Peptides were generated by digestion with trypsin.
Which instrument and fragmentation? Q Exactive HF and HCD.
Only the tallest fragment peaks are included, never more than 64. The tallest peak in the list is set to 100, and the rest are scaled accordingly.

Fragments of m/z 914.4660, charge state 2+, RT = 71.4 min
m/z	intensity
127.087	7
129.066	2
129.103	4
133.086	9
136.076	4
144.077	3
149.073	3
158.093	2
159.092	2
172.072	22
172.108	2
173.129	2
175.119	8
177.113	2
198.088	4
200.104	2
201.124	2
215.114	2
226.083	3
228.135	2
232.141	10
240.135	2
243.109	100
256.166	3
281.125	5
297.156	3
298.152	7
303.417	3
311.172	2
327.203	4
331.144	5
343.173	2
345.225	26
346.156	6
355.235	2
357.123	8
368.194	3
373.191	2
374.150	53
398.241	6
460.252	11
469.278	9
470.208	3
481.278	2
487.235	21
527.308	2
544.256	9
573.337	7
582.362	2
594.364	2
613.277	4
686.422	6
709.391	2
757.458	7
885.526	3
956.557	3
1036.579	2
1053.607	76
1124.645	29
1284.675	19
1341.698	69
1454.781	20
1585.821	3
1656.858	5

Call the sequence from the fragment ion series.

The precursor sits at m/z 914.4660 with charge 2+, so the neutral mass is 1826.917 Da.

y series, reading in from the C-terminus, initial value water plus a proton (19.018):
y1 175.119: +156.101 = R
y2 232.141: +57.022 = G
y3 345.225: +113.084 = L/I
y4 460.252: +115.027 = D
y5 573.337: +113.085 = L/I
y6 686.422: +113.085 = L/I
y7 757.458: +71.036 = A
y9 956.557: +199.099 = a gap (could be A + Q, in either order)
y10 1053.607: +97.050 = P
y11 1124.645: +71.038 = A
y12 1284.675: +160.030 = C(+57.02)
y13 1341.698: +57.023 = G
y14 1454.781: +113.083 = L/I
y15 1585.821: +131.040 = M
y16 1656.858: +71.037 = A
Mass difference, last y ion to MH+: 171.07 = a gap (could be G + N, in either order)

b-ion ladder, read starting at the N-terminus, from a single proton (1.007):
b ion 172.072: +171.065 = a gap (could be G + N, in either order)
b ion 243.109: +71.037 = A
b ion 374.150: +131.041 = M
b ion 487.235: +113.085 = L/I
b ion 544.256: +57.021 = G

These singly charged ions give only part of the sequence: (171.065 Da)AMLGC(+57.02)AP(199.099 Da)ALLDLGR. Mass does not tell L from I, so L stands for either.

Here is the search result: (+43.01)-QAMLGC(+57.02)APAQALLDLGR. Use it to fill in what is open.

- (+43.01)-Q: calculated 171.064, observed 171.065
- AQ: calculated 199.096, observed 199.099
Calculated mass 1826.913 Da; observed 1826.917 Da.

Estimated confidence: good, 90%
Marked peaks: [(144.077, "a1"), (158.093, "y1-NH3"), (172.072, "b1"), (172.108, "internal AQ-CO"), (175.119, "y1"), (200.104, "internal AQ"), (215.114, "a2"), (226.083, "b2-NH3"), (232.141, "y2"), (240.135, "internal APA"), (243.109, "b2"), (297.156, "internal PAQ"), (331.144, "internal LGC(+57.02)"), (345.225, "y3"), (346.156, "a3"), (357.123, "b3-NH3"), (368.194, "internal APAQ"), (373.191, "internal AMLG"), (374.150, "b3"), (460.252, "y4"), (470.208, "b4-NH3"), (481.278, "internal PAQAL"), (487.235, "b4"), (527.308, "y10 2+"), (544.256, "b5"), (573.337, "y5"), (594.364, "internal PAQALL"), (686.422, "y6"), (757.458, "y7"), (956.557, "y9"), (1036.579, "y10-NH3"), (1053.607, "y10"), (1124.645, "y11"), (1284.675, "y12"), (1341.698, "y13"), (1454.781, "y14"), (1585.821, "y15"), (1656.858, "y16")]